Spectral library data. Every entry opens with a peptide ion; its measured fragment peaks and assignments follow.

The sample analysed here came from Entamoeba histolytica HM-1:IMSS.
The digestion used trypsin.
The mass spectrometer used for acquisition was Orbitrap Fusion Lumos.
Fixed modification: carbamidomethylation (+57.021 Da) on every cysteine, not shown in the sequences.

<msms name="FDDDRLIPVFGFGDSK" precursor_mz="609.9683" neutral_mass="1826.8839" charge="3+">
<x>169.134 177.102 197.129 205.097 211.144 216.134 217.097 217.134 221.085 234.145 235.108 239.095 244.166 244.213 245.129 263.103 285.010 299.061 325.132 349.172 355.070 367.677 381.675 406.193 415.036 424.219 430.202 472.746 477.240 486.744 524.213 536.794 553.262 585.335 588.300 613.331 615.273 623.838 624.340 637.837 638.336 649.258 680.380 680.882 694.372 694.878 700.363 720.336 728.357 734.345 739.341 757.351 762.341 808.932 837.447 847.430 856.419 859.383 862.445 875.424 953.472 975.529 1043.553 1071.544</x>
<int>56 8 28 11 7 8 7 6 11 42 9 10 17 12 6 7 7 14 8 9 85 22 9 21 8 32 10 11 8 13 11 8 25 7 13 8 5 15 15 10 14 35 6 7 8 11 6 8 11 25 7 100 63 7 6 40 19 6 11 81 38 9 17 24</int>
<annotation>"int PV-CO" "int FG-CO" "int PV" "int FG" "int IP" "y2-H2O" "" "" "" "y2" "a2" "" "" "" "" "b2" "" "" "b5++" "y3" "" "" "b6++" "y4" "" "" "" "" "y9++" "b8++" "" "" "y5" "" "" "" "" "" "" "" "" "b5" "" "" "" "" "" "" "" "a6" "y7-H2O" "y7" "b6" "" "" "a7" "y8" "" "" "b7" "y9" "" "a9" "b9"</annotation>
</msms>
Confidence: 99%

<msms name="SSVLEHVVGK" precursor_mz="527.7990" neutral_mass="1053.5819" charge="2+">
<x>110.071 120.081 129.066 129.102 130.086 136.076 141.102 147.076 147.113 157.061 159.113 173.128 175.071 175.119 185.165 186.124 187.108 187.144 204.134 209.140 213.160 215.139 228.134 237.135 243.134 244.165 244.213 256.129 267.108 274.140 300.204 303.203 336.203 348.166 366.178 380.193 387.224 391.232 394.172 402.271 440.767 451.267 465.246 479.261 484.283 516.266 518.794 522.267 539.330 550.335 578.330 625.330 650.362 653.323 668.372 677.400 724.400 734.387 752.392 763.447 764.433 781.456 851.463 880.525</x>
<int>21 29 15 34 15 8 4 38 30 5 19 4 45 5 15 12 17 5 55 5 8 7 4 11 5 9 18 69 10 27 9 27 6 5 19 22 5 24 4 18 30 7 11 37 14 4 4 4 42 9 39 4 10 17 63 7 8 4 21 4 5 100 11 30</int>
<annotation>"Imm-H" "" "" "y1-H2O" "y1-NH3" "" "" "a2" "y1" "b2-H2O" "" "" "b2" "" "int VL-CO" "y2-H2O" "y2-NH3" "" "y2" "int HV-CO" "int VL" "int LE-CO" "" "int HV" "int LE" "" "" "b3-H2O" "int EH" "b3" "" "y3" "int HVV" "int EHV-H2O" "int EHV" "int LEH" "b4" "y7++" "" "y4" "y8++" "" "int EHVV" "int VLEH" "y9++" "b5" "prec-H2O++" "" "y5" "" "" "a6" "y6-H2O" "b6" "y6" "" "a7" "b7-H2O" "b7" "y7-H2O" "y7-NH3" "y7" "b8" "y8"</annotation>
</msms>
Confidence: 99%

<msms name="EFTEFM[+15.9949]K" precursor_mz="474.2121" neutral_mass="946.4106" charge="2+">
<x>102.055 110.071 120.081 129.102 130.086 136.076 141.102 147.113 155.118 175.119 183.113 186.091 199.181 200.139 201.123 203.103 213.087 214.087 228.134 230.150 231.098 231.113 243.134 244.213 249.124 259.108 275.208 276.171 294.148 300.155 300.203 334.140 341.218 342.145 360.156 361.216 377.219 378.166 417.758 419.230 422.750 441.216 443.193 471.188 479.298 488.251 506.259 547.290 552.250 570.259 575.319 590.329 593.329 607.309 608.341 618.325 671.306 703.414 718.370 719.372 721.423 731.409 834.511 844.492</x>
<int>12 5 32 50 12 12 4 18 10 8 16 3 9 100 3 4 3 5 32 5 6 29 5 11 22 8 12 7 10 4 7 3 9 3 6 3 8 4 5 5 5 19 3 5 17 6 4 3 4 9 3 13 3 12 41 4 13 4 4 7 79 4 6 14</int>
<annotation>"a1" "" "Imm-F" "y1-H2O" "y1-NH3" "" "" "y1" "" "" "" "" "" "" "" "" "" "" "" "y2-CH4SO" "" "" "" "" "a2" "b2-H2O" "" "" "y2" "" "" "" "" "" "b3-H2O" "" "y3-CH4SO" "b3" "" "" "" "y3" "" "" "" "" "y4-CH4SO" "" "y4-H2O" "y4" "" "" "" "y5-CH4SO" "" "" "y5" "" "" "" "" "" "" ""</annotation>
</msms>
Confidence: 99%

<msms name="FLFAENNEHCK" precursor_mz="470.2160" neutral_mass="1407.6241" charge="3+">
<x>147.113 157.133 159.092 170.060 173.092 175.119 185.128 191.118 200.140 201.087 219.113 221.145 233.165 234.145 235.108 244.213 248.161 261.160 298.097 300.155 300.203 307.144 310.176 311.192 320.124 335.193 349.172 367.281 382.210 444.204 456.687 462.257 465.690 477.241 491.282 492.286 501.209 519.789 524.773 569.321 573.243 574.742 575.338 623.317 638.356 639.354 649.362 654.374 687.287 688.299 690.309 736.378 753.376 754.304 754.380 784.308 801.329 824.417 825.417 912.361 913.353 930.373 984.387 1001.408</x>
<int>27 59 18 10 11 6 25 41 6 9 26 14 100 13 5 44 6 21 5 8 6 25 10 10 6 21 6 10 10 17 11 8 10 17 11 14 25 6 6 10 7 10 5 6 9 21 5 7 10 5 6 5 18 7 59 9 22 11 43 10 11 29 7 25</int>
<annotation>"y1" "" "" "" "" "" "" "" "" "" "" "" "a2" "" "" "" "" "b2" "" "" "" "y2" "" "" "" "" "" "" "" "y3" "y7-H2O++" "" "y7++" "" "" "" "y8++" "" "" "" "y4" "y9++" "" "" "" "" "" "" "y5" "" "" "" "" "" "" "y6-NH3" "y6" "" "" "y7-H2O" "y7-NH3" "y7" "y8-NH3" "y8"</annotation>
</msms>
Confidence: 99%